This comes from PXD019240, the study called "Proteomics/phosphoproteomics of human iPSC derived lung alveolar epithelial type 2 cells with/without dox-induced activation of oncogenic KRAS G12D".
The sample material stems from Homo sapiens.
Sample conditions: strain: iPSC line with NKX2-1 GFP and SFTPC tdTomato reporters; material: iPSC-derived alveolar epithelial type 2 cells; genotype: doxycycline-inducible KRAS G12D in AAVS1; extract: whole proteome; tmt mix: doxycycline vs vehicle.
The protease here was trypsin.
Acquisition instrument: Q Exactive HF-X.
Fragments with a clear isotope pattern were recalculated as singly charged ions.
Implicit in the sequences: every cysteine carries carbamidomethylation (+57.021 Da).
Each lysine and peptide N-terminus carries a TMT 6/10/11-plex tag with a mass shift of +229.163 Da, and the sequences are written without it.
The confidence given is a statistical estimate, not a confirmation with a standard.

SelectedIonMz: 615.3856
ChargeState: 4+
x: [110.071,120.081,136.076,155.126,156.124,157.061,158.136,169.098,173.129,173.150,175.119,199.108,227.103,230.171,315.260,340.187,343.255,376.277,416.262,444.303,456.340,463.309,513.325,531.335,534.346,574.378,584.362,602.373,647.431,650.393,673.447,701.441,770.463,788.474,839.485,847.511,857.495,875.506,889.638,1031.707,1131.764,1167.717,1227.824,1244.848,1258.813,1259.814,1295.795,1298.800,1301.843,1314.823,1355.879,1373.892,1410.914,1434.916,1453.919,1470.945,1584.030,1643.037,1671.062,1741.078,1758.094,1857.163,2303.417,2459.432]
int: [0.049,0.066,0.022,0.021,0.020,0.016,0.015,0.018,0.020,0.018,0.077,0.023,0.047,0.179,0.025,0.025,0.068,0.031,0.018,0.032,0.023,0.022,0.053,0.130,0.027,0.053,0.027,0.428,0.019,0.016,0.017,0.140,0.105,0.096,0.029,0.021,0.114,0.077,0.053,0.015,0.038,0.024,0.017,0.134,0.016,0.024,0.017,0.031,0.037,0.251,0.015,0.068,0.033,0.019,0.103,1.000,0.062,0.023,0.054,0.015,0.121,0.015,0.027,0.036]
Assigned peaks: 175.119 y1 +R, 889.638 y3 +KK, 1131.764 y5 +LE, 1244.848 y6 +L, 1373.892 y7 +E, 1470.945 y8 +P, 1584.030 y9 +L, 1671.062 y10 +S, 1758.094 y11 +S, 1857.163 y12 +V, 343.255 b1 +L, 444.303 b2 +T, 531.335 b3 +S, 602.373 b4 +A, 701.441 b5 +V, 788.474 b6 +S, 875.506 b7 +S, 1227.824 y6-NH3, 1355.879 y7-H2O, 1453.919 y8-NH3, 1741.078 y11-NH3, 513.325 b3-H2O, 584.362 b4-H2O, 770.463 b6-H2O, 857.495 b7-H2O, 315.260 a1, 574.378 a4, 673.447 a5, 847.511 a7, 199.108 internal PE-CO, 227.103 internal PE, 340.187 internal LPE, 230.171 tag ion
Candidates:
#1 LTSAVSSLPELLEKKR [confident, 99%]
Mods: only the fixed ones
Elemental formula: C102[13C]12H199N24[15N]3O31
Monoisotopic mass: 2457.5139 Da
Precursor error: -0.2 ppm
Intensity explained: 77%
Species: Homo sapiens
Stretches of unproven order: L12-E13